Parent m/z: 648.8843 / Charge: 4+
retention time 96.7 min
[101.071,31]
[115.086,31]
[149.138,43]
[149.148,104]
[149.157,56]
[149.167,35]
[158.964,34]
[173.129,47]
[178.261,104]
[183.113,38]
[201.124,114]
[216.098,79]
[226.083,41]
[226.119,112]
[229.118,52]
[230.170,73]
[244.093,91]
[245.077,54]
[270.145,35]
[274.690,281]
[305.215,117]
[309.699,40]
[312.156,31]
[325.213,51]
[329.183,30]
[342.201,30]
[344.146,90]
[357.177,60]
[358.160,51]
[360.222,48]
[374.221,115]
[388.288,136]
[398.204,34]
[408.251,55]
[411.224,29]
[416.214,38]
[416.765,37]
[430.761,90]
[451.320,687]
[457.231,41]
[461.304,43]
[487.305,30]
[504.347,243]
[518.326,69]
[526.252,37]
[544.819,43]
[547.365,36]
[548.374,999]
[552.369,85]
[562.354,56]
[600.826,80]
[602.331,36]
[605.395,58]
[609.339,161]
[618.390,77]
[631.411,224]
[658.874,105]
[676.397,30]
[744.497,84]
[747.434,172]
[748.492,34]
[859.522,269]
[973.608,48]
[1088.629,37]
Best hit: AK(tmtpro)NEILDEVISLSQVTPK(tmtpro)
ID confidence: confident, 99%
Alternative assignments: none
Molecular formula: C103[13C]14H200N24[15N]4O36
Precursor error: +1.9 ppm
Matched intensity: 76%
Precursor neutral mass: 2591.508 Da
Annotated peaks:
| m/z | ion |
|---|---|
| 101.07 | Imm-Q |
| 173.13 | internal-IS-CO |
| 183.11 | internal-IS-H2O |
| 201.12 | internal-IS |
| 216.10 | internal-SQ |
| 226.08 | internal-NE-H2O |
| 229.12 | internal-LD |
| 244.09 | internal-NE |
| 245.08 | internal-DE |
| 274.69 | y2++ |
| 305.22 | cleaved tag |
| 309.70 | b3++ |
| 325.21 | y3++ |
| 329.18 | internal-LSQ |
| 342.20 | internal-ILD |
| 344.15 | internal-DEV |
| 357.18 | internal-NEI |
| 358.16 | internal-LDE |
| 374.22 | b4++ |
| 416.21 | internal-SLSQ |
| 430.76 | b5++ |
| 451.32 | y1 |
| 457.23 | internal-LDEV |
| 487.31 | b6++ |
| 504.35 | b2 |
| 544.82 | b7++ |
| 548.37 | y2 |
| 600.83 | b8-NH3++ |
| 609.34 | b8++ |
| 618.39 | b3 |
| 631.41 | y3-H2O |
| 658.87 | b9++ |
| 676.40 | internal-K(tmtpro)NE |
| 747.43 | b4 |
| 748.49 | y4 |
| 859.52 | y5-NH3 |
| 973.61 | b6 |
| 1088.63 | b7 |

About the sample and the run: Organism(s): Mus musculus. Conditions of this sample: material: heart. Enzymatic digestion was performed using trypsin. Instrument: Orbitrap Fusion Lumos, HCD.